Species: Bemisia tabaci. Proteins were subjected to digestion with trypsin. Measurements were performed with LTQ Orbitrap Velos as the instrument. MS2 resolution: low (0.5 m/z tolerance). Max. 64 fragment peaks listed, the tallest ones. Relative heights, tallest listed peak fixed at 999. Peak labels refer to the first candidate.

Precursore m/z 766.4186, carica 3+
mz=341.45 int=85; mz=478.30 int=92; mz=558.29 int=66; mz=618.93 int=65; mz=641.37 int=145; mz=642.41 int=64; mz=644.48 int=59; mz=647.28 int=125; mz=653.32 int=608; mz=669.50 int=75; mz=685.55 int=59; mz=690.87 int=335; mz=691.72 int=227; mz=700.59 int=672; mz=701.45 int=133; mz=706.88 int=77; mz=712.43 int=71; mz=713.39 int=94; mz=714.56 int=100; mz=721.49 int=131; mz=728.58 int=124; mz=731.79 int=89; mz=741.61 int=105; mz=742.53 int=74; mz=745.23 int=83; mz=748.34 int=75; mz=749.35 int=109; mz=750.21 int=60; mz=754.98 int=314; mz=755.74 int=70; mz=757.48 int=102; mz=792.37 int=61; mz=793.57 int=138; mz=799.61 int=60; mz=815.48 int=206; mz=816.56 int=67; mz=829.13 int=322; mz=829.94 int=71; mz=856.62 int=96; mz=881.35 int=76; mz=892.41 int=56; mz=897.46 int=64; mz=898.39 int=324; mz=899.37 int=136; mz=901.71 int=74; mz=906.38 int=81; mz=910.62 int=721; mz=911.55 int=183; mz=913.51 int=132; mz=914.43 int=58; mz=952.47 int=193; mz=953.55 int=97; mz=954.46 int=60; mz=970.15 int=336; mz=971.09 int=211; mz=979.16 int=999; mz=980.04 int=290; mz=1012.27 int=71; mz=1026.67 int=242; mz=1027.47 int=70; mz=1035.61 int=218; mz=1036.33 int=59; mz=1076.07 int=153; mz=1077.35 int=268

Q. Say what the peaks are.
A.
m/z 714.56: y_6
m/z 815.48: y_7
m/z 952.47: y_8
m/z 618.93: y_11 2+
m/z 700.59: y_12 2+
m/z 793.57: y_14 2+
m/z 829.13: y_15 2+
m/z 910.62: y_16 2+
m/z 979.16: y_17 2+
m/z 653.32: y_17 3+
m/z 1035.61: y_18 2+
m/z 690.87: y_18 3+
m/z 728.58: y_19 3+
m/z 478.30: b_4
m/z 641.37: b_5
m/z 712.43: b_6
m/z 898.39: b_8
m/z 792.37: b_14 2+
m/z 913.51: b_16 2+
m/z 970.15: b_17 2+
m/z 1076.07: b_19 2+
m/z 881.35: b_8-NH3
m/z 1026.67: b_18 2+ or y_18-H2O 2+
m/z 642.41: b_5 13C
m/z 816.56: y_7 13C
m/z 899.37: b_8 13C
m/z 953.55: y_8 13C

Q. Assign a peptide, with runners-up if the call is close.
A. NLIHYAADYGNLHTLELLVK
Reliability: good

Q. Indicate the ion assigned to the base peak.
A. At m/z 979.16 the ion is y_17 2+, which denotes the last 17 residues (HYAADYGNLHTLELLVK), charge 2+.

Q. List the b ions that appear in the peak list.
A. b4, b5, b6, b8, b14, b16, b17 and b19.

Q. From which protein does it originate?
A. Myotrophin (BEMITA_LOCUS2725, A0A9P0A329), residues 42 to 61.